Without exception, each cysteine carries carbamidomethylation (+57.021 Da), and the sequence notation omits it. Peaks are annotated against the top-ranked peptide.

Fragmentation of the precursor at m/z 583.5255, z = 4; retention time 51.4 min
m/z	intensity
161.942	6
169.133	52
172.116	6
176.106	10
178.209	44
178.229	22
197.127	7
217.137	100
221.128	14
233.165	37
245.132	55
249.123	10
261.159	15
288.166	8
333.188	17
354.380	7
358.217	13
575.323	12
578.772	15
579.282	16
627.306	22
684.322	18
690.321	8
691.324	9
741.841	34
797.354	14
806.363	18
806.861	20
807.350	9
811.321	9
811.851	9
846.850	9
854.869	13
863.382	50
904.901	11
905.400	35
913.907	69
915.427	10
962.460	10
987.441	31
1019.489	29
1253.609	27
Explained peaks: 333.188 (y3), 575.323 (y4), 288.166 (y4²⁺), 962.460 (y8), 1019.489 (y9), 578.772 (y10²⁺), 1253.609 (y11), 627.306 (y11²⁺), 684.322 (y12²⁺), 741.841 (y13²⁺), 806.363 (y14²⁺), 863.382 (y15²⁺), 913.907 (y16²⁺), 987.441 (y17²⁺), 245.132 (b2), 358.217 (b3), 797.354 (y14-H2O²⁺), 854.869 (y15-NH3²⁺), 904.901 (y16-H2O²⁺), 905.400 (y16-NH3²⁺), 217.137 (a2), 221.128 (internal FT-CO), 233.165 (internal LF-CO), 249.123 (internal FT), 261.159 (internal LF), 806.861 (y14²⁺ iso1)
Ranking:
1) IMLFTNEDNPHGNDSAK(gg)ASR (prob. 0.99)
Formula: C96H151N31O35S; Theoretical neutral mass: 2330.0710 Da; Explained intensity: 75%; Cleavages seen: 13 of 19; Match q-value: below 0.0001; Source protein: X-ray repair cross-complementing protein 6 (XRCC6, P12956); Species: Homo sapiens; Order not shown by the fragments: I1-M2, N13-A16, A18-R20

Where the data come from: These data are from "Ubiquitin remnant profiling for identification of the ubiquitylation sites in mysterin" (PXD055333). The sample was sourced from Homo sapiens. Sample details: strain: HEK293T; material: cells; genotype: mysterin RZ finger mutant (H4509A) overexpression; extract: K-ε-GG ubiquitin remnant peptide enrichment. The proteins had been digested by trypsin. Spectra were acquired by HCD fragmentation; the instrument was Orbitrap Fusion Lumos.